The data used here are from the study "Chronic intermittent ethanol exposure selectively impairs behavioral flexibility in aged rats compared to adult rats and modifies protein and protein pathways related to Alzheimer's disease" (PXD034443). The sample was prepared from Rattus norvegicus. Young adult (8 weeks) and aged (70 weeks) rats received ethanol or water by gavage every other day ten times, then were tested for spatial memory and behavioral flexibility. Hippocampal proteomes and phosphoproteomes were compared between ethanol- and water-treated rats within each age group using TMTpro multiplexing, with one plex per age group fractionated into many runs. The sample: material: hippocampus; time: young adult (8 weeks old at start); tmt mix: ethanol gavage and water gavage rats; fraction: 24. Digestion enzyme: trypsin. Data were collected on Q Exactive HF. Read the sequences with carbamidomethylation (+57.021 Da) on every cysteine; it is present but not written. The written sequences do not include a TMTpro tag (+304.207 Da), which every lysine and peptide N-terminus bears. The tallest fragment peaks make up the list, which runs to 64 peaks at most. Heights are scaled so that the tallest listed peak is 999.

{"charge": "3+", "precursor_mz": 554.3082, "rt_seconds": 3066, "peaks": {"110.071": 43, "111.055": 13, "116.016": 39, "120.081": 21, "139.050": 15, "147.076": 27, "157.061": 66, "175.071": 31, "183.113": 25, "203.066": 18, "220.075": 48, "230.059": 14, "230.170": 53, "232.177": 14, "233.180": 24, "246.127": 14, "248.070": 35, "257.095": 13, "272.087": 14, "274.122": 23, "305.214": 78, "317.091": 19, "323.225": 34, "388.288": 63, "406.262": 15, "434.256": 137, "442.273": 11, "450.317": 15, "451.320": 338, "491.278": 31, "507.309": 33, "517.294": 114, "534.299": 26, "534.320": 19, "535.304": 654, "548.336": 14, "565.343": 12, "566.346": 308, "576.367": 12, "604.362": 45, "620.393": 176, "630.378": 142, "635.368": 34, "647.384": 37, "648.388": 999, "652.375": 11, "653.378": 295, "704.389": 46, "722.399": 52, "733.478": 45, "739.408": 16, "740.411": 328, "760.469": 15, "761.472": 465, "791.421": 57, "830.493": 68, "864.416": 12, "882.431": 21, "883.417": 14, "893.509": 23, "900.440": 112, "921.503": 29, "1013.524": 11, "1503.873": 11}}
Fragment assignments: 451.320 [y1 +K], 566.346 [y2 +D], 653.378 [y3 +S], 740.411 [y4 +S], 900.440 [y5 +C], 1013.524 [y6 +L], 434.256 [b1 +E], 535.304 [b2 +T], 648.388 [b3 +I], 761.472 [b4 +L], 921.503 [b5 +C], 548.336 [y2-H2O], 635.368 [y3-H2O], 722.399 [y4-H2O], 882.431 [y5-H2O], 883.417 [y5-NH3], 517.294 [b2-H2O], 630.378 [b3-H2O], 406.262 [a1], 507.309 [a2], 620.393 [a3], 733.478 [a4], 893.509 [a5], 147.076 [internal SS-CO], 157.061 [internal SS-H2O], 175.071 [internal SS], 203.066 [internal SD], 220.075 [internal CS-CO], 230.059 [internal CS-H2O], 246.127 [internal LC-CO], 248.070 [internal CS], 274.122 [internal LC], 305.214 [whole tag]
Peptide candidates:
1. ETILCSSDK | 0.99
Modified residues: only the fixed ones | Error: +1.7 ppm | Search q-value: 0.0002 | From protein: Calsyntenin-1 (Clstn1, Q6Q0N0) | Organism: Rattus norvegicus | Observed mass: 1659.903 Da | Order taken from the database: none